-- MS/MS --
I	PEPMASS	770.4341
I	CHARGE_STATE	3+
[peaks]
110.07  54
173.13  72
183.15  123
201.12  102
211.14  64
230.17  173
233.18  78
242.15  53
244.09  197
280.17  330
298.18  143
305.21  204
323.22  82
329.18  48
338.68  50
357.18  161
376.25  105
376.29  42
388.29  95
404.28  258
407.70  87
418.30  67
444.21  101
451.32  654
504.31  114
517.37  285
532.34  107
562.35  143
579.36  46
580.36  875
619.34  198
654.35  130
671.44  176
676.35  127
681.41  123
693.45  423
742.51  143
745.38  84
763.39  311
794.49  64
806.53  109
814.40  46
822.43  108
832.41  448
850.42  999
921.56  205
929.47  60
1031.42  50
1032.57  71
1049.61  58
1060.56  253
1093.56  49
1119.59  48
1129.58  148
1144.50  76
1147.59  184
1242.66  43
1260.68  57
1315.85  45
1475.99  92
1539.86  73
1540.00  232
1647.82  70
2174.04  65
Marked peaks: {"173.13": "internal-LS-CO", "183.15": "internal-PL-CO", "201.12": "internal-LS", "211.14": "internal-PL", "242.15": "internal-LQ", "244.09": "internal-QD", "280.17": "internal-SPL-H2O", "298.18": "internal-SPL", "305.21": "cleaved tag", "329.18": "internal-SLQ", "357.18": "internal-LQD", "376.25": "b1", "444.21": "internal-SLQD", "451.32": "y1", "504.31": "b2", "562.35": "y2-H2O", "580.36": "y2", "619.34": "b3", "654.35": "internal-PLSLQD", "676.35": "b4", "693.45": "y3", "745.38": "b5-H2O", "763.39": "b5", "806.53": "y4", "822.43": "a6", "832.41": "b6-H2O", "850.42": "b6", "921.56": "y5", "929.47": "b7-H2O", "1049.61": "y6", "1060.56": "b8", "1119.59": "a9", "1129.58": "b9-H2O", "1147.59": "b9", "1242.66": "b10-H2O", "1260.68": "b10"}
Sequence: (+304.21)-AQDGSSPLSLQDLIEK(+304.21)
Chance of being right: 99%
Calculated monoisotopic mass: 2308.2771 Da | Error: +1.4 ppm | Cleavages seen: 14 of 15 | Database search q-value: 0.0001 | Protein: Protein transport protein Sec31A (Sec31a, Q3UPL0) | Observed mass: 2308.280 Da | Residues the ladder does not order: P7-L8

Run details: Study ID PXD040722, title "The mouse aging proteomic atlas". Species: Mus musculus. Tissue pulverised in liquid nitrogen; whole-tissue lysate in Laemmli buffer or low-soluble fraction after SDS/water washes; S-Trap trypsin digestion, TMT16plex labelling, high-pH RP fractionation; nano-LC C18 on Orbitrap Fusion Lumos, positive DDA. Digestion protease: trypsin. Instrument: Orbitrap Fusion Lumos.